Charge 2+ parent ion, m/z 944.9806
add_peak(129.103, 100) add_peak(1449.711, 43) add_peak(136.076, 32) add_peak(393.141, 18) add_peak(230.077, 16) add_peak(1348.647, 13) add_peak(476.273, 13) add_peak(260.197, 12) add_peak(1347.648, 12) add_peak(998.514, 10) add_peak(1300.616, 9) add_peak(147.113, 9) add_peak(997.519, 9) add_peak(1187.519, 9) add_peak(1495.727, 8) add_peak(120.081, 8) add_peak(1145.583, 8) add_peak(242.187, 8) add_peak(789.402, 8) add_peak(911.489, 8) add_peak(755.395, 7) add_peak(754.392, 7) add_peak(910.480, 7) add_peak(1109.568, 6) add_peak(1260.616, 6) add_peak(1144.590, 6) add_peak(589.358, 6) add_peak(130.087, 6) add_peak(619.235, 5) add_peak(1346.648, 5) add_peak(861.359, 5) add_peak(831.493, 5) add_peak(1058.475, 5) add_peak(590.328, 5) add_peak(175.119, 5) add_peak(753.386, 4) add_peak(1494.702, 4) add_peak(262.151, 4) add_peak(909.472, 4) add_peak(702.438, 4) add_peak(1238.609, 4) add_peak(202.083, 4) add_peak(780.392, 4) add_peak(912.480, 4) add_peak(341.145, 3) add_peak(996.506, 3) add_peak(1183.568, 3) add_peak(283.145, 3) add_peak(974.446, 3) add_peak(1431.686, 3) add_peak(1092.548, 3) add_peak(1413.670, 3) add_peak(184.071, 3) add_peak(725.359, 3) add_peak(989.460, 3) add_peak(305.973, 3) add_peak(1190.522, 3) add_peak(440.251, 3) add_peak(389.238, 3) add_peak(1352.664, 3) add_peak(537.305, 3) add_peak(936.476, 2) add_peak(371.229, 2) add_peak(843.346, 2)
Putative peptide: [Gln->pyro-Glu]-QSIKPNEYDELISELK
Assignment confidence: near certain
Lower-ranked matches: n/a
Elemental formula: C84H133N19O30 | Calculated mass: 1887.9466 Da | Error: +0.0 ppm | Backbone bonds with an ion: 12 of 15 | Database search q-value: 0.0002 | Taxon: Clostridioides difficile | Order not shown by the fragments: Q1-I3, Y8-D9
Assigned peaks: 129.10 is y1-H2O+, 1449.71 is y12+, 136.08 is imm Y, 476.27 is y4+, 260.20 is y2+, 1300.62 is b11+, 147.11 is y1+, 1187.52 is b10+, 242.19 is y2-H2O+, 789.40 is y13++, 1109.57 is y9+, 589.36 is y5+, 130.09 is y1-NH3+, 619.24 is int. PNEYD, 831.49 is y7+, 1058.48 is b9+, 702.44 is y6+, 1238.61 is y10+, 780.39 is b7+, 341.15 is int. PNE, 1431.69 is y12-H2O+, 1092.55 is y9-NH3+, 1413.67 is b12+, 725.36 is y12++, 440.25 is b4+, 389.24 is y3+, 1352.66 is y11+, 537.31 is b5+, 936.48 is prec-NH3++, 371.23 is y3-H2O+

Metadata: Organism: Clostridioides difficile 630. Sample conditions: strain: 630; material: spores; extract: total spore proteins, urea 8 M. Proteins were digested with trypsin. Setup: Q Exactive HF, HCD.